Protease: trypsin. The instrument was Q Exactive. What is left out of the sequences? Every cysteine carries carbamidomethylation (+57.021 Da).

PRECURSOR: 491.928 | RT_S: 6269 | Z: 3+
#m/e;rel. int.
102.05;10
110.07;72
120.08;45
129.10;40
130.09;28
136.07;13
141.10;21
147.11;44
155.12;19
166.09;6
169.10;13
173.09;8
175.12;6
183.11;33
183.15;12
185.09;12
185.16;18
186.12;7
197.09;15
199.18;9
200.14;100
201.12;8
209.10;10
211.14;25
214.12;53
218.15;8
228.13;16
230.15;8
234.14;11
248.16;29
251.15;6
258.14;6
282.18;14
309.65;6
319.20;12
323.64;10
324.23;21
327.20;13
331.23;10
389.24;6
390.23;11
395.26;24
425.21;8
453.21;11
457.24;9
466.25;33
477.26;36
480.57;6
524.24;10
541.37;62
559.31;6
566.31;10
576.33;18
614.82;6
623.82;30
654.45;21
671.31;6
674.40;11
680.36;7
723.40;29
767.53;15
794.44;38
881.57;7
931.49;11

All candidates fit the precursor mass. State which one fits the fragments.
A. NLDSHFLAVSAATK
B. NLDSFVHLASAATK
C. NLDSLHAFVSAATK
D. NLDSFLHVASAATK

The answer is NLDSLHAFVSAATK, option C. Compare the matched b and y ions: 10 for A, 9 for B, 14 for C and 9 for D.

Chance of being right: 0.99
Fragment matches: immonium H (110.07), immonium F (120.08), y1-H2O (129.10), y1-NH3 (130.09), y1 (147.11), internal-AT (173.09), internal-SL-H2O (183.11), a2 (200.14), internal-SL (201.12), internal-HA (209.10), b2 (228.13), y2-H2O (230.15), y2 (248.16), internal-LH (251.15), internal-VSA (258.14), y3 (319.20), y4 (390.23), internal-DSLH (453.21), y9-H2O++ (457.24), y9++ (466.25), y5 (477.26), y6-NH3 (559.31), y11++ (566.31), y6 (576.33), y12-H2O++ (614.82), y12++ (623.82), y13++ (680.36), y7 (723.40), y8 (794.44), y9 (931.49)